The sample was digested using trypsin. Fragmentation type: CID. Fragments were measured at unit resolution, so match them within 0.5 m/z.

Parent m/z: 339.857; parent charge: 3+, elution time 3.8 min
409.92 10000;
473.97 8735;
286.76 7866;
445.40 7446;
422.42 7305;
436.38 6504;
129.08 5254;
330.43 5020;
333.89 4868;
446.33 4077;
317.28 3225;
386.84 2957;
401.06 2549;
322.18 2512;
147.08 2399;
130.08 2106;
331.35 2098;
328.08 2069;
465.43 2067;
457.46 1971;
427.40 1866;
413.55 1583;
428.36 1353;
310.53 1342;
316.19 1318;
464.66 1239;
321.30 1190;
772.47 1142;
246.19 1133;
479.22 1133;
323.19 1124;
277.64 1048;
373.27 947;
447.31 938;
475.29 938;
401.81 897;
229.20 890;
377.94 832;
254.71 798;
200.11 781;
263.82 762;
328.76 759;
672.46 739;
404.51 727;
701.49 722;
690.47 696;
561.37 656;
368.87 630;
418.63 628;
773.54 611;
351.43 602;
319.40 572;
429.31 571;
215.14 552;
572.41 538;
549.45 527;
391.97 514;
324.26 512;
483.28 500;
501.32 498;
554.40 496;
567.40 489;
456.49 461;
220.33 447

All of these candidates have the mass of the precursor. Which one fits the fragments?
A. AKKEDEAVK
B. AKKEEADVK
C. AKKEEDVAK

AKKEDEAVK, choice A. Count the b and y ions that match: 19 for A, 14 for B and 14 for C.

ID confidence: 0.99
Assigned peaks:
409.92 y7++
473.97 y8++
286.76 b5++
436.38 b8++
129.08 y1-H2O
333.89 parent-H2O+++
317.28 y3
386.84 b7++
147.08 y1
457.46 b4
427.40 b8-H2O++
772.47 b7
246.19 y2
229.20 b4++ or y2-NH3
377.94 b7-H2O++
200.11 b2
701.49 b6
690.47 y6
561.37 y5
773.54 b7 M+1
351.43 b6++
572.41 b5
554.40 b5-H2O